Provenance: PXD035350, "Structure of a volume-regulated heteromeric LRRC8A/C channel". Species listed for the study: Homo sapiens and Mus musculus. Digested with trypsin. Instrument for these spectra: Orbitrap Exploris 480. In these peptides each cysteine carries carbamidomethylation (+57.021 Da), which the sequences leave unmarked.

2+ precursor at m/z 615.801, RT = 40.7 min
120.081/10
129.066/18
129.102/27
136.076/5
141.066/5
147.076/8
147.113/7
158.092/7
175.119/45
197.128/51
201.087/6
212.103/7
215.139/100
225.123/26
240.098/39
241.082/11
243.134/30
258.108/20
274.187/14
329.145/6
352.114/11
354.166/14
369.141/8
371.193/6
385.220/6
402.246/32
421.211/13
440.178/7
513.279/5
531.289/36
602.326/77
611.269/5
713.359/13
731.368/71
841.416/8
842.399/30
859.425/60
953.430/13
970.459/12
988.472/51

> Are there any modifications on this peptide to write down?
Negative.

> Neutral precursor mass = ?
In daltons, 1229.587, from (m/z − 1.00728) × 2.

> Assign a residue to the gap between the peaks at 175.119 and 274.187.
Between the peaks lies a gap of 99.068, matching valine (V), for which the residue mass is 99.068.

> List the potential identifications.
ELEQEAEQVR
Est. probability: 99%

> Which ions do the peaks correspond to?
158.092 y1-NH3, 175.119 y1, 201.087 int(EA), 215.139 a2, 225.123 b2-H2O, 240.098 int(EQ-H2O), 243.134 b2, 258.108 int(EQ), 274.187 y2, 329.145 int(QEA), 354.166 b3-H2O, 371.193 int(LEQ), 385.220 y3-NH3, 402.246 y3, 421.211 y7-H2O++, 513.279 y4-H2O, 531.289 y4, 602.326 y5, 611.269 b5-H2O, 713.359 y6-H2O, 731.368 y6, 841.416 y7-H2O, 842.399 y7-NH3, 859.425 y7, 970.459 y8-H2O, 988.472 y8